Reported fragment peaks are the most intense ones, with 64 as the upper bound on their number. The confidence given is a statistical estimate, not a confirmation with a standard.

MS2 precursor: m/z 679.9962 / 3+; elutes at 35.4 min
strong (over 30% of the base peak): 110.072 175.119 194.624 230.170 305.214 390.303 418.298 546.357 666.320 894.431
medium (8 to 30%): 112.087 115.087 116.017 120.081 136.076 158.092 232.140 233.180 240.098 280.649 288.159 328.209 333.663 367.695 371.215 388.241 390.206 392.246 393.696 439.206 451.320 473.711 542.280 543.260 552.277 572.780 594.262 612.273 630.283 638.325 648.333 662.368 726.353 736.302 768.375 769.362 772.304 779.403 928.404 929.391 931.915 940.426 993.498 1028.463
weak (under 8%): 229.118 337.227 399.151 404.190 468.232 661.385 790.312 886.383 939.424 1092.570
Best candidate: (tmtpro)-SC(cam)NIDVVC(cam)PEGDGRR, probability 99%
Mods: a TMTpro tag on the N-terminus, carbamidomethylation on C2 and carbamidomethylation on C8
Chemical formula: C75[13C]7H137N25[15N]2O29S2
Error: -1.2 ppm
Matched intensity: 57%
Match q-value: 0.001
Organism: Achromobacter lyticus
Precursor neutral mass: 2036.967 Da
Stretches of unproven order: P9-E10, G11-D12, G13-R14
Fragment ions:
* 175.12 = y1
* 388.24 = y3
* 194.62 = y3^2
* 280.65 = y5^2
* 393.70 = y7^2
* 473.71 = y8^2
* 572.78 = y10^2
* 392.25 = b1
* 552.28 = b2
* 666.32 = b3
* 779.40 = b4
* 894.43 = b5
* 993.50 = b6
* 1092.57 = b7
* 158.09 = y1-NH3
* 371.22 = y3-NH3
* 542.28 = y5-H2O
* 543.26 = y5-NH3
* 768.38 = y7-H2O
* 769.36 = y7-NH3
* 928.40 = y8-H2O
* 929.39 = y8-NH3
* 1028.46 = y9-NH3
* 638.33 = a3
* 229.12 = ID internal
* 399.15 = PEGD internal
* 612.27 = PEGDGR internal
* 112.09 = immonium R-NH3
* 305.21 = intact tag

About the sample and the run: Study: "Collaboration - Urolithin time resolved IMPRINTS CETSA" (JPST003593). Species: Homo sapiens. Sample conditions: strain: HEK293; material: cells; fraction: 2. Enzymatic digestion was performed using trypsin. The mass spectrometer used was Q Exactive, with HCD as the fragmentation method.